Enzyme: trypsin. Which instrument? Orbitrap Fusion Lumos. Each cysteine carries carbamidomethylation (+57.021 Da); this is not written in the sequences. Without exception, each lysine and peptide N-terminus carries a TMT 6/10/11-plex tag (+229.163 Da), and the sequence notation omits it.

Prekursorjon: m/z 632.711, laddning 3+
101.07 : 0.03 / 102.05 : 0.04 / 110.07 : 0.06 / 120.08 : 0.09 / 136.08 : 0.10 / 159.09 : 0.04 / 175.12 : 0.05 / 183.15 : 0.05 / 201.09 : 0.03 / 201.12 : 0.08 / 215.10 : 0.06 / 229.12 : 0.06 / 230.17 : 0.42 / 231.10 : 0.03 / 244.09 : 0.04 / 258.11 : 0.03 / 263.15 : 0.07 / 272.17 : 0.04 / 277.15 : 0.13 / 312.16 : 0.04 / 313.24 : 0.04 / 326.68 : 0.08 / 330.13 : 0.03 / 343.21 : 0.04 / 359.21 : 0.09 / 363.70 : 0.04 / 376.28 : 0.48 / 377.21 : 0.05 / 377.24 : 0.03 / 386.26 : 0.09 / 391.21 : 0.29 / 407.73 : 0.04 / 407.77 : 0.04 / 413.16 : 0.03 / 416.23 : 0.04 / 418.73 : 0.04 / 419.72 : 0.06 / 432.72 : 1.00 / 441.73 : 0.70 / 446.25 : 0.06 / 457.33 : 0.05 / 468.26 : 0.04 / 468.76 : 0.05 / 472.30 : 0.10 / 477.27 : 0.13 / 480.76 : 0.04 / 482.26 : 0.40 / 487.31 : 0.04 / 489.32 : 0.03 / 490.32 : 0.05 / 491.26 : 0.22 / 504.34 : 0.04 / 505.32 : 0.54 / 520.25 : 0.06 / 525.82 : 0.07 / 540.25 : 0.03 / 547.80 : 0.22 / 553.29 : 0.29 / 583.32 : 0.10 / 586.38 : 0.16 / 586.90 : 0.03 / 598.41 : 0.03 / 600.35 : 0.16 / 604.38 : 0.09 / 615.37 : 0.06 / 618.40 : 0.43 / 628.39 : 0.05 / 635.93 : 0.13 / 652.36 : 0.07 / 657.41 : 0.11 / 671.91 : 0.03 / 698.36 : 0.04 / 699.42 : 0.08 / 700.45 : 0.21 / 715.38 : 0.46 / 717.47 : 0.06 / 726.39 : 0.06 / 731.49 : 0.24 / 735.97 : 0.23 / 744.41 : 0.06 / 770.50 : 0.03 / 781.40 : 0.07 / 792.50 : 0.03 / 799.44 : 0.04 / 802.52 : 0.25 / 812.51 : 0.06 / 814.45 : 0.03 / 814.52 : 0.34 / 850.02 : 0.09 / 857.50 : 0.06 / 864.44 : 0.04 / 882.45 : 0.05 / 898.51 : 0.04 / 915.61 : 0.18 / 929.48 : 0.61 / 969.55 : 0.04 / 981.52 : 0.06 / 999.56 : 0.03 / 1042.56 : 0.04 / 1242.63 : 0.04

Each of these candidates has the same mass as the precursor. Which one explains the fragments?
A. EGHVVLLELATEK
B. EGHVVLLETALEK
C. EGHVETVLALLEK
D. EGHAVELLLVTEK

C = EGHVETVLALLEK.

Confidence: confident
Explained peaks: 432.72 (b6-H2O++) | 441.73 (b6++) | 505.32 (y2) | 376.28 (y1) | 618.40 (y3) | 230.17 (intact tag) | 482.26 (b7-H2O++) | 553.29 (b3) | 391.21 (b5++) | 802.52 (y5) | 731.49 (y4) | 491.26 (b7++) | 547.80 (b8++) | 915.61 (y6) | 277.15 (b3++) | 583.32 (b9++) | 359.21 (b1) | 201.12 (internal-TV) | 326.68 (b4++) | 652.36 (b4) | 781.40 (b5) | 981.52 (b7) | 229.12 (internal-VE) | 110.07 (imm. H) | 882.45 (b6) | 864.44 (b6-H2O) | 487.31 (y2-H2O) | 102.05 (imm. E) | 416.23 (b2) | 231.10 (internal-ET)